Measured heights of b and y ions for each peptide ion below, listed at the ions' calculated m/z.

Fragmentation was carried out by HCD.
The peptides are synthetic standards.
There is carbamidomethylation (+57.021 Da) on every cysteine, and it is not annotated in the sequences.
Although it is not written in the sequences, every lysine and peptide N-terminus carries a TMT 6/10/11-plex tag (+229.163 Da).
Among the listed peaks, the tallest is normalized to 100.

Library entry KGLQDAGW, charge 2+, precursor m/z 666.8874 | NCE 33
1128.6777 / 1 b7
1071.6562 / 1 b6
1000.6191 / 2 b5
885.5922 / 1 b4
757.5336 / 2 b3
587.4281 / 3 b1
564.8425 / 26 b7 2+
536.3318 / 25 b6 2+
500.8132 / 100 b5 2+
443.2997 / 10 b4 2+
262.1186 / 4 y2
205.0972 / 4 y1

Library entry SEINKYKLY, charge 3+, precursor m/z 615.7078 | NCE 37
1286.7872 / 7 y6
1193.6930 / 6 b6
1172.7444 / 3 y5
1030.6298 / 6 b5
815.4865 / 41 y4
764.9606 / 26 y8 2+
700.4393 / 32 y7 2+
673.3718 / 42 b4
652.4232 / 56 y3
643.8973 / 29 y6 2+
597.3502 / 38 b6 2+
586.8758 / 14 y5 2+
559.3289 / 42 b3
515.8185 / 37 b5 2+
446.2448 / 100 b2
317.2022 / 35 b1
295.1652 / 3 y2
182.0812 / 2 y1

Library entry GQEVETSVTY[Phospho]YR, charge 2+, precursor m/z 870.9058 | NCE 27
1566.6926 / 49 b11
1403.6293 / 19 b10
1326.5613 / 21 y10
1197.5188 / 38 y9
1160.5996 / 32 b9
1098.4503 / 38 y8
1059.5520 / 46 b8
969.4077 / 89 y7
960.4836 / 30 b7
873.4515 / 46 b6
868.3600 / 36 y6
781.3280 / 28 y5
772.4039 / 96 b5
682.2596 / 38 y4
643.3613 / 74 b4
581.2119 / 20 y3
544.2928 / 92 b3
415.2502 / 41 b2
338.1823 / 27 y2
287.1917 / 39 b1
175.1190 / 100 y1

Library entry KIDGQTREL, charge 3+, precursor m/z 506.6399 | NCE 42
931.4843 / 15 y8
818.4003 / 17 y7
815.5391 / 2 b3
703.3734 / 91 y6
646.3519 / 3 y5
587.4281 / 4 b1
551.3370 / 22 b6 2+
518.2933 / 6 y4
500.8132 / 54 b5 2+
436.7839 / 30 b4 2+
417.2456 / 5 y3
408.2732 / 100 b3 2+
350.7597 / 15 b2 2+
294.2177 / 26 b1 2+
132.1019 / 14 y1

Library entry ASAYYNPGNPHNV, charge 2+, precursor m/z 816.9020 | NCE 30
1332.5967 / 2 y12
1174.5276 / 1 y10
1167.5632 / 82 b9
1053.5203 / 14 b8
1011.4643 / 2 y9
996.4988 / 3 b7
899.4460 / 100 b6
848.4009 / 3 y8
785.4031 / 38 b5
758.3625 / 36 b12 2+
734.3580 / 36 y7
701.3411 / 38 b11 2+
637.3052 / 3 y6
622.3398 / 28 b4
580.2838 / 3 y5
466.2408 / 82 y4
459.2765 / 13 b3
388.2393 / 6 b2
369.1881 / 24 y3
301.2073 / 16 b1
232.1292 / 4 y2

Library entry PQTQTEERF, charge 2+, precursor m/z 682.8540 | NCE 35
1043.5206 / 24 b7
1038.4851 / 7 y8
914.4781 / 54 b6
910.4265 / 13 y7
809.3788 / 8 y6
785.4355 / 27 b5
684.3878 / 43 b4
681.3203 / 9 y5
600.3145 / 40 b8 2+
580.2725 / 4 y4
556.3292 / 23 b3
455.2816 / 41 b2
451.2299 / 100 y3
327.2230 / 2 b1
322.1874 / 60 y2
166.0863 / 14 y1

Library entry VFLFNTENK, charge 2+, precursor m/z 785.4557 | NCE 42
981.5203 / 21 y6
850.5024 / 13 b5
834.4518 / 21 y5
736.4595 / 18 b4
720.4089 / 21 y4
619.3613 / 19 y3
589.3911 / 39 b3
490.3187 / 34 y2
476.3070 / 85 b2
376.2757 / 21 y1
329.2386 / 100 b1

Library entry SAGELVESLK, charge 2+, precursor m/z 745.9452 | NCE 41
1174.6881 / 3 y9
1115.6146 / 2 b9
1103.6510 / 4 y8
1046.6295 / 2 y7
1002.5305 / 11 b8
917.5869 / 6 y6
915.4985 / 24 b7
804.5028 / 12 y5
786.4559 / 27 b6
705.4344 / 18 y4
687.3875 / 59 b5
576.3918 / 31 y3
574.3034 / 100 b4
489.3598 / 16 y2
445.2608 / 19 b3
388.2393 / 19 b2
376.2757 / 43 y1
317.2022 / 33 b1

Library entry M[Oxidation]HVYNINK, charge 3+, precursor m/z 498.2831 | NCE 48
880.5090 / 2 y5
776.3962 / 1 b4
717.4457 / 8 y4
613.3329 / 6 b3
603.4027 / 13 y3
514.2645 / 100 b2
490.3187 / 64 y2
445.7232 / 1 b5 2+
388.7018 / 1 b4 2+
377.2056 / 56 b1
376.2757 / 45 y1
307.1701 / 13 b3 2+
257.6359 / 42 b2 2+